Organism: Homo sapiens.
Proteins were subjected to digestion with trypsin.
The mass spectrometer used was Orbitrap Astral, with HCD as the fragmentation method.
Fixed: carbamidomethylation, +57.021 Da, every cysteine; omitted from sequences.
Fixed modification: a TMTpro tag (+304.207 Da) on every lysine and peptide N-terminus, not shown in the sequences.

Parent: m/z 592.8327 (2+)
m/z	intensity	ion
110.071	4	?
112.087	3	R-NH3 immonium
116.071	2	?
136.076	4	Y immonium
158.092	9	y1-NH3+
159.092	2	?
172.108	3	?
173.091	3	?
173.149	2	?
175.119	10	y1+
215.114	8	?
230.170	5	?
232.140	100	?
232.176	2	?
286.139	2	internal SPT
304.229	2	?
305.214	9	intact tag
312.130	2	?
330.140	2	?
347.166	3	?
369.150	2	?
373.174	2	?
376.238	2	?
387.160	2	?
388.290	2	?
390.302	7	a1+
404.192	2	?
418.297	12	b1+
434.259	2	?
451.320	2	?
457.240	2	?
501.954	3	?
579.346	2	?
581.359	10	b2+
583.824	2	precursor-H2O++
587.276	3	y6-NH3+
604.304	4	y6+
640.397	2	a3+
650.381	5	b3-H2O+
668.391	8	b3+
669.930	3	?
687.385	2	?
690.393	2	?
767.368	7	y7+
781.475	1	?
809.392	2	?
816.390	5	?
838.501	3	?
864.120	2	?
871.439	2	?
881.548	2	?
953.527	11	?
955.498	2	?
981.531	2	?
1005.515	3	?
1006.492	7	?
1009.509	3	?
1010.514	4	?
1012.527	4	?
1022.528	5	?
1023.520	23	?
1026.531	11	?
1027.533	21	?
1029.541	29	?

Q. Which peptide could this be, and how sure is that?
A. LYSGSPTR
ID confidence: very likely

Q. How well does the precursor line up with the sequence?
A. Using the theoretical m/z of 592.8334, one obtains an error of -1.1 ppm.